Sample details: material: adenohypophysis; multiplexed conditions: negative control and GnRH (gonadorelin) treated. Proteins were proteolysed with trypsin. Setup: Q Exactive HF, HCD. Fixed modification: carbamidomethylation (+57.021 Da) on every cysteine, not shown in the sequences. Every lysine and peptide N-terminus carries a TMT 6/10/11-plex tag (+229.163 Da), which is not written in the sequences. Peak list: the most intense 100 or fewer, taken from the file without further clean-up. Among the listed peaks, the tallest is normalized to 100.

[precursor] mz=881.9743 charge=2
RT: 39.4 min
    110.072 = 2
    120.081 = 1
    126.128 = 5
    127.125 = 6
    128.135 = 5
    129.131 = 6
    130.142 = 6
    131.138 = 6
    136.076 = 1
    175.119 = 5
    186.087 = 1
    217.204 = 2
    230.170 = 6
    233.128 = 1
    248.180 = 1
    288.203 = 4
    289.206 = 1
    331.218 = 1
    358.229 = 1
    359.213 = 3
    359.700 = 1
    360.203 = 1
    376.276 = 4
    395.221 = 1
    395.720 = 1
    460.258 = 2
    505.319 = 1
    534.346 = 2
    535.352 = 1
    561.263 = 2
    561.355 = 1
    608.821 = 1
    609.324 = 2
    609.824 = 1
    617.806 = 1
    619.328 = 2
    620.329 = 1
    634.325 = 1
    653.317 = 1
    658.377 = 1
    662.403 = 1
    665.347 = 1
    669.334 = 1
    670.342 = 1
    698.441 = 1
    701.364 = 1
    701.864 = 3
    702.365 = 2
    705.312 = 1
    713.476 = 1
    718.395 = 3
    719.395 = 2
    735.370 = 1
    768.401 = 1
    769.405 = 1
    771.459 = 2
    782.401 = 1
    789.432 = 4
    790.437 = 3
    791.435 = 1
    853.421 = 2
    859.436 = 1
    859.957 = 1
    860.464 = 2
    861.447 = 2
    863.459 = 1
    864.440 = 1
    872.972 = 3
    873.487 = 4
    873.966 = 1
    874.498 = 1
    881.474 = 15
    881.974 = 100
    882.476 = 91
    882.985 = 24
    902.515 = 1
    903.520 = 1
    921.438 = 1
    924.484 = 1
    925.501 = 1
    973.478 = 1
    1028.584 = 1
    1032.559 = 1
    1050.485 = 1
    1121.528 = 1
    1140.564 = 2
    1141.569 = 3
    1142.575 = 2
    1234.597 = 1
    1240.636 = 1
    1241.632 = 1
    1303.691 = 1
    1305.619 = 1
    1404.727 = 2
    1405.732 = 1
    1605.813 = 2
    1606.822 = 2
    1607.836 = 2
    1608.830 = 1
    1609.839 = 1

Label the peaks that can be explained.
881.97	p++
882.48	p++ 13C
882.99	p++ 13C2
130.14	tag reporter
230.17	whole tag
127.13	tag reporter
129.13	tag reporter
131.14	tag reporter
128.14	tag reporter
126.13	tag reporter
175.12	y1
359.21	b1
872.97	p-H2O++
1404.73	y14
460.26	b2
608.82	y12++
1405.73	y14 13C
331.22	a1
1121.53	b9
713.48	y7
1303.69	y13
1234.60	b10
1050.49	b8
1028.58	y10
634.33	b4
921.44	b7
1305.62	b11
735.37	b5

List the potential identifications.
ETSSTGEEALALAVR
Confidence in the match: secure, 99%

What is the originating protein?
Nucleolar protein 6 (Nol6, A0A0G2QC27), residues 650 to 664 (shared; other genes: 1).

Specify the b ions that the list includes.
b1, b2, b4, b5, b7, b8, b9, b10 and b11.